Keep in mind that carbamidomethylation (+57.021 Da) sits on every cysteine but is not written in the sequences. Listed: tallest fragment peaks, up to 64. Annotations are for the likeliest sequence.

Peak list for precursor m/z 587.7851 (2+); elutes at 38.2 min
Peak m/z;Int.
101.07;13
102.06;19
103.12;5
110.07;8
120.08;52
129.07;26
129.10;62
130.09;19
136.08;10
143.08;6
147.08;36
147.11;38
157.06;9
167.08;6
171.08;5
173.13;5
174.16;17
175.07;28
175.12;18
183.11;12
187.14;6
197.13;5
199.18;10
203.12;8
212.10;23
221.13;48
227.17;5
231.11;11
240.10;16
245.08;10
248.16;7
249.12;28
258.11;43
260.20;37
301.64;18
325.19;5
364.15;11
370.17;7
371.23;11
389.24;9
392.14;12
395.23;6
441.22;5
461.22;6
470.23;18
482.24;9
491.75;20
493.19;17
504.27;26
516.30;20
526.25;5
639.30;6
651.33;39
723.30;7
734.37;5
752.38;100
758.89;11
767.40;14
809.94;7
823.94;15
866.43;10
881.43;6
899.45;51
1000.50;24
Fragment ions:
- 102.06: imm E
- 120.08: imm F
- 129.10: y1-H2O
- 130.09: y1-NH3
- 147.08: a2
- 147.11: y1
- 157.06: b2-H2O
- 175.07: b2
- 221.13: int TF-CO
- 231.11: int TF-H2O
- 245.08: int DE
- 249.12: int TF
- 258.11: b3-H2O
- 260.20: y2
- 364.15: int TFD
- 371.23: y3-H2O
- 389.24: y3
- 392.14: int FDE
- 441.22: y7-H2O 2+
- 491.75: y8-H2O 2+
- 493.19: int TFDE
- 504.27: y4
- 651.33: y5
- 734.37: y6-H2O
- 752.38: y6
- 899.45: y7
- 1000.50: y8
Possible sequences:
1. SSTFTFDELK [very strong, 99%]
Intensity explained: 67%
Bonds covered: 8 of 9
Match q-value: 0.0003
Precursor neutral mass: 1173.556 Da
Residues the ladder does not order: none

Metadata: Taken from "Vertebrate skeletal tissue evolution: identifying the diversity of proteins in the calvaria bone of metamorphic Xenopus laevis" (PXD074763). The sample was prepared from Xenopus laevis. Stage NF60 calvaria cleaned with collagenase/trypsin and dried, chondroitinase-treated, then extracted sequentially with 4 M guanidine (E1) and 0.5 M EDTA (E2). SP3 cleanup and trypsin digestion, reversed-phase nanoLC on UltiMate 3000 with Q Exactive HF-X, HCD. Sample conditions: material: calvaria bone (frontoparietal); time: stage NF60 (metamorphic tadpole). Cleavage enzyme: trypsin. The fragmentation method was HCD, and the measurements were made on Q Exactive HF-X.